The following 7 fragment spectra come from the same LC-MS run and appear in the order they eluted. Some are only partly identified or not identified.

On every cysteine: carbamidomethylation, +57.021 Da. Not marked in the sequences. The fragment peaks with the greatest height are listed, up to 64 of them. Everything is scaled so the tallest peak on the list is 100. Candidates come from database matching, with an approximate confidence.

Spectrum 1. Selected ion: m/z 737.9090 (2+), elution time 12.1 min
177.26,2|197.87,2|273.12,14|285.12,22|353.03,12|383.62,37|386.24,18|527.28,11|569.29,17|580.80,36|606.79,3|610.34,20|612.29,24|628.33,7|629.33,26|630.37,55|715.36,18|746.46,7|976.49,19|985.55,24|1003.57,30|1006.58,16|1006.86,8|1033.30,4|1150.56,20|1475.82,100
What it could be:
1. SQGAKPGHGGVLPAAK	probable, 90%
Peak annotations:
273.12 b3
386.24 y4
569.29 b6
629.33 b14^2
630.37 y14^2
976.49 b11
1003.57 y11

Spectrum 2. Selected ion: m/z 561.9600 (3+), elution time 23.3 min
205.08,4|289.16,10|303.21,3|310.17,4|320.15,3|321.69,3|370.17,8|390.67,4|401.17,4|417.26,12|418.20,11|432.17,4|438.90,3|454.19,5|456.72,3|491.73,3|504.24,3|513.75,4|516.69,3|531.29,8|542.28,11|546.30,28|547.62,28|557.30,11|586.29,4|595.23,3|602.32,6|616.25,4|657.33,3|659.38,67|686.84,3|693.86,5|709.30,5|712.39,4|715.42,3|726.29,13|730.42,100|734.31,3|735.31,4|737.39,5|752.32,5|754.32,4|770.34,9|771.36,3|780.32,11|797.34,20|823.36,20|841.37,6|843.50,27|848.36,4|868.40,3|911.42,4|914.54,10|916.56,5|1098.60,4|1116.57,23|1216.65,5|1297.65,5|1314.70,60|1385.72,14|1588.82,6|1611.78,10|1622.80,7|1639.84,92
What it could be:
1. T[Dehydrated]TNAPTSDALALENRK	possible, 45%
2. TT[Dehydrated]NAPTSDALALENRK	possible, 45%
3. anything else	unlikely, 10%
Peak annotations (top candidate):
303.21 y2
370.17 b4
401.17 PTSD internal
417.26 y3
546.30 y4
659.38 y5
730.42 y6
752.32 b8-18
770.34 b8
823.36 b9-18
841.37 b9
843.50 y7
914.54 y8
1314.70 y12
1385.72 y13

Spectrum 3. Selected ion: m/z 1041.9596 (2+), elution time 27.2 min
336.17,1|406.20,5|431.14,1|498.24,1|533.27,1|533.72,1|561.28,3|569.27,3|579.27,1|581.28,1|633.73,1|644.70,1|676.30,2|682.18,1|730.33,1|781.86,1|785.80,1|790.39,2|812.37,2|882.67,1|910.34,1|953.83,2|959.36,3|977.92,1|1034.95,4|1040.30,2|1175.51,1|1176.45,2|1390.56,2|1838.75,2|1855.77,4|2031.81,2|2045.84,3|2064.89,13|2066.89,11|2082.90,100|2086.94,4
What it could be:
1. LNTSYNNTN[Deamidated]TFQDYGSSR	possible, 60%
2. LNTSYN[Deamidated]NTNTFQDYGSSR	unlikely, 10%
3. LNTSYNNTNTFQ[Deamidated]DYGSSR	unlikely, 5%
4. LNTSYNN[Deamidated]TNTFQDYGSSR	unlikely, 5%
5. anything else	unlikely, 20%
Peak annotations (top candidate):
406.20 y4
561.28 b5-18
569.27 y5
579.27 b5
676.30 b6-17
812.37 y7
1175.51 y10
1838.75 y16-17
1855.77 y16

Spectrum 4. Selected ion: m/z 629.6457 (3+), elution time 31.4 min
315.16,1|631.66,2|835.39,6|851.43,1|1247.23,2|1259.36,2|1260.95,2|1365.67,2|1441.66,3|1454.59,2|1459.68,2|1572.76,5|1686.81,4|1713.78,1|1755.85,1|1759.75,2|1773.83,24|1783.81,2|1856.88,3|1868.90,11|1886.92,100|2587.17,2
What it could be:
1. ISNISIGKEEGFQVEAK with a calcium ion in place of two protons (+37.947 Da) (unlocalised)	possible, 40%
2. anything else	possible, 60%
Peak annotations:
315.16 b3
835.39 b15^2
1441.66 b13
1459.68 y13
1572.76 y14
1686.81 y15
1755.85 y16-18
1773.83 y16
1886.92 precursor

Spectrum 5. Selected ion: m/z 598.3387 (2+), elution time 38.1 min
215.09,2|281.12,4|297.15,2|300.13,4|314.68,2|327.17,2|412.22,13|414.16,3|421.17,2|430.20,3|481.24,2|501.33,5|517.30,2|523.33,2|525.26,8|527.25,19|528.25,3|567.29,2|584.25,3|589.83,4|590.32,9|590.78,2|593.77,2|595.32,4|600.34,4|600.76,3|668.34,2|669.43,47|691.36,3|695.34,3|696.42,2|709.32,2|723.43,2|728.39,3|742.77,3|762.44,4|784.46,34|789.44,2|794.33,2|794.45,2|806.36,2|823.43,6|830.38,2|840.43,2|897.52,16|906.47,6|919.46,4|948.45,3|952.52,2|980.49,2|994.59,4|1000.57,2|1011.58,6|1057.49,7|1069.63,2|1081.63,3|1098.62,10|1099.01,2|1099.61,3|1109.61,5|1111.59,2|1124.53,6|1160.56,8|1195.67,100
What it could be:
1. PSNIDPAQLLK	confident, 99%
Peak annotations:
281.12 b3-18
297.15 PAQ internal
412.22 b4
501.33 y4
523.33 PAQLL internal
527.25 b5
589.83 precursor-17^2
669.43 y6
695.34 b7
784.46 y7
806.36 b8-17
919.46 b9-17
1011.58 y9
1098.62 y10
1195.67 precursor

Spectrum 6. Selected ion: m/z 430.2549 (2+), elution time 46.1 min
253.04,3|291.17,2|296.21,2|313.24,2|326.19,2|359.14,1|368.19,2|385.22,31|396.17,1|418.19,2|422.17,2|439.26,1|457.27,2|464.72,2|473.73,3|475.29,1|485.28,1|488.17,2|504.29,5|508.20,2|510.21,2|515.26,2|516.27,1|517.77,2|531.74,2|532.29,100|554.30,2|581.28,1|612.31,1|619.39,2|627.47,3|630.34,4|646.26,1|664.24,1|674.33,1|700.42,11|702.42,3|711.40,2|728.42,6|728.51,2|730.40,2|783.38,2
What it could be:
1. RLDFPVL	likely, 75%
2. anything else	unlikely, 25%
Peak annotations:
368.19 b3-17
385.22 b3
475.29 y4
504.29 a4
515.26 b4-17
532.29 b4
612.31 b5-17
700.42 a6
728.42 b6

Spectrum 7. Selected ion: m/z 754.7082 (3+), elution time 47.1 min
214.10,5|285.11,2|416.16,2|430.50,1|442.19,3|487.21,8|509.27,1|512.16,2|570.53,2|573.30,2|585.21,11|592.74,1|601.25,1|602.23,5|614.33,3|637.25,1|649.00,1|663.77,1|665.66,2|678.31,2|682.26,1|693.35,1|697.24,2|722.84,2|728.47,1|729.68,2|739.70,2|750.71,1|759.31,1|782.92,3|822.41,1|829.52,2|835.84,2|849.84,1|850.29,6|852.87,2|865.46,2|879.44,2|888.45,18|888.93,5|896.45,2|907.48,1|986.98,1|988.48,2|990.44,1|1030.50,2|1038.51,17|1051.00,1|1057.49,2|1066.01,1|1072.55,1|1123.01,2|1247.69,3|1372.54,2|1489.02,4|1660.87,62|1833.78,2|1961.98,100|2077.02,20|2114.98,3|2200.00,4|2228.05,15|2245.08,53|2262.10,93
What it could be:
1. WNWDPSNDRDFTGLQVLAK	probable, 90%
Peak annotations:
416.16 NWD internal
487.21 b3
585.21 b4-17
602.23 b4
682.26 b5-17
728.47 y7
759.31 b12-17^2
829.52 y8
852.87 b14^2
879.44 y16-18^2
888.45 y16^2
1038.51 y18^2
1660.87 y15
1961.98 y17
2262.10 precursor

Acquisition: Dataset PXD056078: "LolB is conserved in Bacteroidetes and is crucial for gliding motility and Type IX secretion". Taxonomy: Flavobacterium johnsoniae. Digestion enzyme: trypsin. Note that the instrument was timsTOF Pro.